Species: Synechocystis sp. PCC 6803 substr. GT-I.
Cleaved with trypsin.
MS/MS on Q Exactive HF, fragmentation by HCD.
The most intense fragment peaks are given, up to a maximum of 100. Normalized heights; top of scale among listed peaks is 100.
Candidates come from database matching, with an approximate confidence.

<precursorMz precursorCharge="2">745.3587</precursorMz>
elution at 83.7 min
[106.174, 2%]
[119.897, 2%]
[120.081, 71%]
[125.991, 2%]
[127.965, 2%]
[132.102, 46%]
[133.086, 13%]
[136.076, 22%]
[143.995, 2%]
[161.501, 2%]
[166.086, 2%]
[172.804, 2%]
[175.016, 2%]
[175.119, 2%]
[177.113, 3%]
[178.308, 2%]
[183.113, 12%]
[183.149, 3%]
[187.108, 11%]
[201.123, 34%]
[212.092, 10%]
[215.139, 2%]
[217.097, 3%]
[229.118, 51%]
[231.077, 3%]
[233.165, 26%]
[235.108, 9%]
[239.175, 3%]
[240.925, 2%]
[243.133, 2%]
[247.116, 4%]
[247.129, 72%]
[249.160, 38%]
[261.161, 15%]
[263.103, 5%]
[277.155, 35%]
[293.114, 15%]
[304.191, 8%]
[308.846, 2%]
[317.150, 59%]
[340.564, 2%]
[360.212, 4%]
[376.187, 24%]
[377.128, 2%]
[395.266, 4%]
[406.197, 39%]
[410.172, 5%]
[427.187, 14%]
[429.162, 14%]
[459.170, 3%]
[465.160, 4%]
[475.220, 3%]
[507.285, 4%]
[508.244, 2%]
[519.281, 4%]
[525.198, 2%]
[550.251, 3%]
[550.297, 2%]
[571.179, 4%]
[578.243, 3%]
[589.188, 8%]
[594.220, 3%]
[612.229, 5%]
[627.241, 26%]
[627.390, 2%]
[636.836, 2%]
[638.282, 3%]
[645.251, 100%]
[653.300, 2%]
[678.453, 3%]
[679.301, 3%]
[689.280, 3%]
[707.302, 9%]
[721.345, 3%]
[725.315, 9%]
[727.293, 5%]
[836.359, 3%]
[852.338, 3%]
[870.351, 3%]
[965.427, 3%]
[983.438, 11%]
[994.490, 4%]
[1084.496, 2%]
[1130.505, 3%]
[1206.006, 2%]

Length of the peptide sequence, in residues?
Peptide length = 12 residues.

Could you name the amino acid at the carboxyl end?
L/I = leucine or isoleucine.

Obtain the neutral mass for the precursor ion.
First m/z − 1.00728, then × 2: 1488.703 Da.

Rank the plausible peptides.
1. IYELSDN[+0.9840]FFLDL, 98%

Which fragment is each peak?
y1 132.102
y2 247.129
y3 360.212
y4 507.285
b2 277.155
b3 406.197
b4 519.281
b6 721.345
b8 983.438
b9 1130.505
y2-18 229.118
b8-18 965.427
a2 249.160
int(LS-18) 183.113
int(LS) 201.123
int(EL-28) 215.139
int(FL-28) 233.165
int(N[+0.9840]F-28) 235.108
int(EL) 243.133
int(FL) 261.161
int(N[+0.9840]F) 263.103
int(YE) 293.114
int(FLD) 376.187
int(N[+0.9840]FF) 410.172
int(SDN[+0.9840]F) 465.160
int(DN[+0.9840]FF) 525.198
F immonium 120.081
Y immonium 136.076

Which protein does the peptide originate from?
Activator of photopigment and puc expression (slr1694, P74295), residues 139 to 150.

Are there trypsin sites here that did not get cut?
Missed cleavages: none.

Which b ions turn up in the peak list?
b2, b3, b4, b6, b8 and b9.

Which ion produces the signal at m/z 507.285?
The signal at m/z 507.285 corresponds to y4, namely the last 4 residues (FLDL), charge 1+.